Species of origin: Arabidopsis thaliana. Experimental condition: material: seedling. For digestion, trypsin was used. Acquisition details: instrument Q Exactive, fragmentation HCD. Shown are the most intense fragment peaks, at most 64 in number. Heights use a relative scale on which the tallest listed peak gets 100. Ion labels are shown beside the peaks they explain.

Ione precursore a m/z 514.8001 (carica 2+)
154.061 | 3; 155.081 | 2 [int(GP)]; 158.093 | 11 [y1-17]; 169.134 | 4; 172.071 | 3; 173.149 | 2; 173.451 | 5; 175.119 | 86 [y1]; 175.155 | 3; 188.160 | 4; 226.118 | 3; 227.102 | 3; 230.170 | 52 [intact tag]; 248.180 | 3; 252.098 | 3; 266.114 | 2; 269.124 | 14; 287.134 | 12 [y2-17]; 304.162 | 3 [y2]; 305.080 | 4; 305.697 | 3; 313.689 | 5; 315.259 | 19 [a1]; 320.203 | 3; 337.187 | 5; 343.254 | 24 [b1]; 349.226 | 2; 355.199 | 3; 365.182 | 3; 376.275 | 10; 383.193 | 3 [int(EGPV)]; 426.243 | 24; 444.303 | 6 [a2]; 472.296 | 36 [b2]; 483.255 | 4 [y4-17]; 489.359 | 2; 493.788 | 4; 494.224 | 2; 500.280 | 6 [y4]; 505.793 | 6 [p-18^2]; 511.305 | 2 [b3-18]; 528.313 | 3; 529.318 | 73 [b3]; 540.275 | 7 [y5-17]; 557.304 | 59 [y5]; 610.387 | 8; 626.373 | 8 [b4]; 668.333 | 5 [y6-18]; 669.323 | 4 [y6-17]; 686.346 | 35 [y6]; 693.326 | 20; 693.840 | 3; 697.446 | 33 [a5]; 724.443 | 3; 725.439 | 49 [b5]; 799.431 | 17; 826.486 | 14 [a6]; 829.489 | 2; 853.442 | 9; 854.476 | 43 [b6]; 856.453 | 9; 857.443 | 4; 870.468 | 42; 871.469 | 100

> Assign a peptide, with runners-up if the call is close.
[TMT6plex]-IEGPVER, probability 99%